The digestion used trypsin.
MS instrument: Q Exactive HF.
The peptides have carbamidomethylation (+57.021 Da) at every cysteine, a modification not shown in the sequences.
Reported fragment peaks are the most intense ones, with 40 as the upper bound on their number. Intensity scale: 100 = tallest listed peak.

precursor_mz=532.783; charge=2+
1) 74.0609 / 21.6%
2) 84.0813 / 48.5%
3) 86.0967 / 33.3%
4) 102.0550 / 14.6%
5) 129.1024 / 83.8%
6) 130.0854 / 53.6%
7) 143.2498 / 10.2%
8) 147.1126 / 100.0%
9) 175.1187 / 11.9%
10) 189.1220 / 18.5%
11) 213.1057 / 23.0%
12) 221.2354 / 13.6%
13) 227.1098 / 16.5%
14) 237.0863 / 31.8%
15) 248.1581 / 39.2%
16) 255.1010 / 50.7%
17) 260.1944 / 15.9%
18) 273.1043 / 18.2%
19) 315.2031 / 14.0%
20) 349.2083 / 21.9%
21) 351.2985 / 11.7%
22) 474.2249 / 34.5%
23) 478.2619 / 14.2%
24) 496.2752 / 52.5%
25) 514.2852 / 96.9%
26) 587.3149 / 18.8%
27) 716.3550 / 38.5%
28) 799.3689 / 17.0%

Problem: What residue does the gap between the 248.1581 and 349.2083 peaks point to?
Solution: The distance between the peaks is 101.0502, which fits the residue mass of threonine (T), 101.0477.

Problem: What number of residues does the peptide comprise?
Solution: Residue count: 9.

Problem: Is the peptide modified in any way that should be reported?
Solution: No modifications to list.

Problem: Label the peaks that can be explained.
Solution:
147.1126,y1
248.1581,y2
349.2083,y3
474.2249,b4
587.3149,b5
716.3550,b6
129.1024,y1-H2O
130.0854,y1-NH3
227.1098,b2-NH3
74.0609,T immonium
84.0813,K-NH3 immonium
86.0967,L/I immonium
102.0550,E immonium

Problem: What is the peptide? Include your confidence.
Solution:
- SRTEIETTK, probability 0.99